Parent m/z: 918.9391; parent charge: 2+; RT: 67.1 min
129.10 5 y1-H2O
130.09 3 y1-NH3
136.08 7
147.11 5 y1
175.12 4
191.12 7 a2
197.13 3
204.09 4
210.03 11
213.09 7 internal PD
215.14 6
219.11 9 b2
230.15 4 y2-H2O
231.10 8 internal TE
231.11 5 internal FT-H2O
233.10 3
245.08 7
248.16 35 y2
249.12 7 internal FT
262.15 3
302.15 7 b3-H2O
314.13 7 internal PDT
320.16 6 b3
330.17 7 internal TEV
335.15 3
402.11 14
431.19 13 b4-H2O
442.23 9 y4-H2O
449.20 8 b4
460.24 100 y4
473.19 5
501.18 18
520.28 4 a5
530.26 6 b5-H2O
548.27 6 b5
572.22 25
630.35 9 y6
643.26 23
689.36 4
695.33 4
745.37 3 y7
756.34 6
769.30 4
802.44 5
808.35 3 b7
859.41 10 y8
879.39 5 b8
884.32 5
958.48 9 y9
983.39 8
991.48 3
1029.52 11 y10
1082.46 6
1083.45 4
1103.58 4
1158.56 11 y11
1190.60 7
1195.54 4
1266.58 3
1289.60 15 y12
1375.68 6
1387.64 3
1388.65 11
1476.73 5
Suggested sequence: AFTEVMEAVNDGIPDTK (prob. 99%)
Modifications: none
Elemental formula: C79H125N19O29S
Explained intensity: 60%
Bonds covered: 13 of 16
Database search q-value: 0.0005
Protein match: EF-hand domain-containing protein (PLOB_00033679, A0ABN8P1D0)
Residues: 98-114
Organism: Porites lobata
Observed mass: 1835.864 Da

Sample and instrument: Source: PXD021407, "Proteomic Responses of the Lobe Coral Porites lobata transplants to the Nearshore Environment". Taxon: Porites lobata. Conditions of this sample: material: coral fragment; extract: host S9 post-mitochondrial protein fraction, tryptic digest. Digestion: trypsin. The instrument was Q Exactive, and the fragmentation method was HCD.